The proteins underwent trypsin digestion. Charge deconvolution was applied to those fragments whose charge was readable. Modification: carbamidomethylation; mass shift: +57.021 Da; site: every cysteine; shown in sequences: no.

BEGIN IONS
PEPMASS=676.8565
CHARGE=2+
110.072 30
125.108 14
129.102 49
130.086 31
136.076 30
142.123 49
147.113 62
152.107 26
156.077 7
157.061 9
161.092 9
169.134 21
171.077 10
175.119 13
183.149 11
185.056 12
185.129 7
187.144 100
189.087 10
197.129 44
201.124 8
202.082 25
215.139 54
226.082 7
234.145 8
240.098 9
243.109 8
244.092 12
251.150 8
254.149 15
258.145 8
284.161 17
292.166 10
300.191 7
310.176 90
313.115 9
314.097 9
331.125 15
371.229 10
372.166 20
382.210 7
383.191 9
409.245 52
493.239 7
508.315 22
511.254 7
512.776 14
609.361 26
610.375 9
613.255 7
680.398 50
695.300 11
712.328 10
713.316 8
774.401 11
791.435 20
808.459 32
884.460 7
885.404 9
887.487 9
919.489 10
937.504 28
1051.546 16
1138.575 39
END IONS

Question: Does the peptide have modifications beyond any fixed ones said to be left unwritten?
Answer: No, there is none to report.

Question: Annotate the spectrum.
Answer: y1 at 147.113 | y2 at 310.176 | y3 at 409.245 | y4 at 508.315 | y5 at 609.361 | y6 at 680.398 | y7 at 808.459 | y8 at 937.504 | y9 at 1051.546 | y10 at 1138.575 | b2 at 215.139 | y1-H2O at 129.102 | y1-NH3 at 130.086 | y2-H2O at 292.166 | y7-NH3 at 791.435 | y8-H2O at 919.489 | b2-H2O at 197.129 | b3-H2O at 284.161 | a2 at 187.144 | internal TS-CO at 161.092 | internal TS-H2O at 171.077 | internal TS at 189.087 | internal TV at 201.124 | internal SN at 202.082 | internal NE-H2O at 226.082 | internal NE at 244.092 | internal TVV at 300.191 | internal SNE-H2O at 313.115 | internal SNE at 331.125 | internal ATVV at 371.229 | immonium Y at 136.076

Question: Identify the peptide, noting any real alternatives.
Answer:
* LTSNEQATVVYK (near certain)

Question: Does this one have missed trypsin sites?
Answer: Missed sites: 0.

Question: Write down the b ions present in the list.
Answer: b2.